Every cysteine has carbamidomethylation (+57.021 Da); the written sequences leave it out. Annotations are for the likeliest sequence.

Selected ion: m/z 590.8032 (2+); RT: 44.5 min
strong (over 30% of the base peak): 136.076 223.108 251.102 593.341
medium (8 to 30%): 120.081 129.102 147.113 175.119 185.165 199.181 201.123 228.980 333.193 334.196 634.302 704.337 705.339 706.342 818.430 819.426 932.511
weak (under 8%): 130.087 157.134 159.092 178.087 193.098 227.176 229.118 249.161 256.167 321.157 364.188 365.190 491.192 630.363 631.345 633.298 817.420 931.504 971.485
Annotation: 147.113 (y1+) | 333.193 (y2+) | 633.298 (y5+) | 704.337 (y6+) | 817.420 (y7+) | 251.102 (b2+) | 364.188 (b3+) | 129.102 (y1-H2O+) | 130.087 (y1-NH3+) | 223.108 (a2+) | 136.076 (Y immonium) | 159.092 (W immonium)
Call: SYILAGNEWK, 99%
Elemental formula: C55H81N13O16 | Theoretical neutral mass: 1179.5924 Da | Matched intensity: 37% | Bonds covered: 6 of 9 | Order taken from the database: S1-Y2, G6-E8

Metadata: Recorded for this sample: organism: Metallosphaera javensis and Candidatus Micrarchaeota ARM-1; material: whole cells; treatment: co-culture with symbiont ARM-1. Protein digestion was performed with trypsin. Instrument: Orbitrap Exploris 480, HCD.